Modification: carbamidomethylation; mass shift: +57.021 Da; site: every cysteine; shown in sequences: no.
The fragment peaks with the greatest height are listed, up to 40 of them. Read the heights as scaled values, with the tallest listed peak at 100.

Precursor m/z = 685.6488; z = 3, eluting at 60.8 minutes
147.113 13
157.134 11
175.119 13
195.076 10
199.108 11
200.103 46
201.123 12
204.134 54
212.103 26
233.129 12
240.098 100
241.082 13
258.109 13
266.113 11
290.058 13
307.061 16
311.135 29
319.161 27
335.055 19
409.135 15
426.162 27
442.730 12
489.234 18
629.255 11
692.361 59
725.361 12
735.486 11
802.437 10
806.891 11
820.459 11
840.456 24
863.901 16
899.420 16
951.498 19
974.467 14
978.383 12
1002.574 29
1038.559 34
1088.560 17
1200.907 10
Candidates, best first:
1. EQADYCLSHMKPYLDGK (prob. 99%)
Modified residues: only the fixed ones
Calculated monoisotopic mass: 2053.9237 Da
Mass error: +0.4 ppm
Share of listed intensity explained: 59%
Backbone bonds with an ion: 9 of 16
Peak identities: 147.113 is y1, 204.134 is y2, 319.161 is y3, 692.361 is y6, 820.459 is y7, 951.498 is y8, 1088.560 is y9, 863.901 is y14++, 899.420 is y15++, 258.109 is b2, 240.098 is b2-H2O, 241.082 is b2-NH3, 311.135 is b3-H2O, 426.162 is b4-H2O, 200.103 is int(QA), 201.123 is int(LS), 489.234 is int(PYLD)

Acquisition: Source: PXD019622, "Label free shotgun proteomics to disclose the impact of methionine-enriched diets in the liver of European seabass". Taxonomy: Dicentrarchus labrax. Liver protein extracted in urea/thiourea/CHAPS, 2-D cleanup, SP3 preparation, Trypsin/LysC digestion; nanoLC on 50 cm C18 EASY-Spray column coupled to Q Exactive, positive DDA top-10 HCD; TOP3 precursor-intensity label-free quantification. The sample: material: liver; time: 85 days of feeding. The enzyme used for digestion was trypsin. The instrument in this experiment was Q Exactive.